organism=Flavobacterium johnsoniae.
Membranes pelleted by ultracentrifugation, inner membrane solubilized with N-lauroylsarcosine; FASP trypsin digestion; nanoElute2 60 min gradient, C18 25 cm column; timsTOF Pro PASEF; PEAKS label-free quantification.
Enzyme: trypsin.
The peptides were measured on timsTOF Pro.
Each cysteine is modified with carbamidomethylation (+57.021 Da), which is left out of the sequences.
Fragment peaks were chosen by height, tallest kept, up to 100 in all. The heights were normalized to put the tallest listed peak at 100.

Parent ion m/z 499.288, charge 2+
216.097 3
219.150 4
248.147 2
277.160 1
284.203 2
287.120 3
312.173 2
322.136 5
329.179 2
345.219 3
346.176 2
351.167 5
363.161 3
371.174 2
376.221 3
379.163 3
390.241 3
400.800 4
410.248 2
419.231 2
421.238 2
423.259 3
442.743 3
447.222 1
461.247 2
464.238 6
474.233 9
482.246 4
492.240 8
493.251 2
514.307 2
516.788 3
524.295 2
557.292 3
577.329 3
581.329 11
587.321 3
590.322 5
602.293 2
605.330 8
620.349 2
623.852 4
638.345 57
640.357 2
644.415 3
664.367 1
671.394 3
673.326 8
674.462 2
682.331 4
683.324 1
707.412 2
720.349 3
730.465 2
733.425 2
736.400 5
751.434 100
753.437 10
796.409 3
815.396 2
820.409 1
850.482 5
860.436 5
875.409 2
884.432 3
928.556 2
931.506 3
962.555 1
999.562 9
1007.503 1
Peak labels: 423.259 y3 +YLK, 581.329 y5 +GT, 638.345 y6 +G, 751.434 y7 +I, 376.221 y7²⁺, 733.425 y7-H2O, 219.150 a2, 216.097 GGT internal, 329.179 IGGT internal, 379.163 GGTY internal
Putative peptide: FVIGGTYLK
Estimated confidence: probable, 95%
PTMs: none | Theoretical neutral mass: 996.5644 Da | Share of listed intensity explained: 49% | Bonds covered: 4 of 8 | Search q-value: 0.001 | Organism: Flavobacterium johnsoniae | Order not fixed by the main ion series: F1-V2, G5-T6, Y7-K9